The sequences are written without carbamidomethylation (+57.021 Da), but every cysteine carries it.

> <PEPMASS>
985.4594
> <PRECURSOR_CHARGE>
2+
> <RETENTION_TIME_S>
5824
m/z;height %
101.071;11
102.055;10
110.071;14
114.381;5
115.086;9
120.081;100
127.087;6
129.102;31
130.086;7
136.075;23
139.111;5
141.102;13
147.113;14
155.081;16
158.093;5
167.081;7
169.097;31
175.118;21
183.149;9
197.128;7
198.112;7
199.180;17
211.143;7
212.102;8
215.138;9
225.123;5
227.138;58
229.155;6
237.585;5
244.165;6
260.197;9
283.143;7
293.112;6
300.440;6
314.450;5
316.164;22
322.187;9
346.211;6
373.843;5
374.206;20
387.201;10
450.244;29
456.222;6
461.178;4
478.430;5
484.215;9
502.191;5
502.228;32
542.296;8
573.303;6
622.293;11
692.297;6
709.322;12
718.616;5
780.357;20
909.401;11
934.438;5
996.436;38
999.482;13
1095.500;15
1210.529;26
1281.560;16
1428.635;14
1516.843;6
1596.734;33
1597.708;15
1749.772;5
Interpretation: (+42.01)-ALFPAFADVSEASGDGAFR
Confidence: probable, 90%
Modified residues: acetylation on the N-terminus
Molecular formula: C89H128N22O29
Calculated monoisotopic mass: 1968.9218 Da
Mass error: -8.9 ppm
Bonds covered: 14 of 18
Taxon: Mus musculus
Observed mass: 1968.904 Da
What each peak is: 102.055 immonium E, 120.081 immonium F, 141.102 internal PA-CO, 158.093 y1-NH3, 169.097 internal PA, 175.118 y1, 227.138 b2, 316.164 internal FPA, 322.187 y2, 346.211 a3, 374.206 b3, 387.201 internal PAFA, 450.244 y4, 502.228 internal PAFAD, 542.296 b5, 622.293 y6, 692.297 y7-NH3, 709.322 y7, 780.357 y8, 909.401 y9, 996.436 y10, 1095.500 y11, 1210.529 y12, 1281.560 y13, 1428.635 y14, 1596.734 y16

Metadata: The sample comes from Mus musculus. Experimental condition: strain: Fh1-/- clone 1 cell line; material: cells; genotype: Fh1 knockout; time: 48 hours culture; extract: RIME immunoprecipitation, on-bead tryptic digest. Digested with trypsin. Recorded with HCD fragmentation (instrument: Q Exactive HF).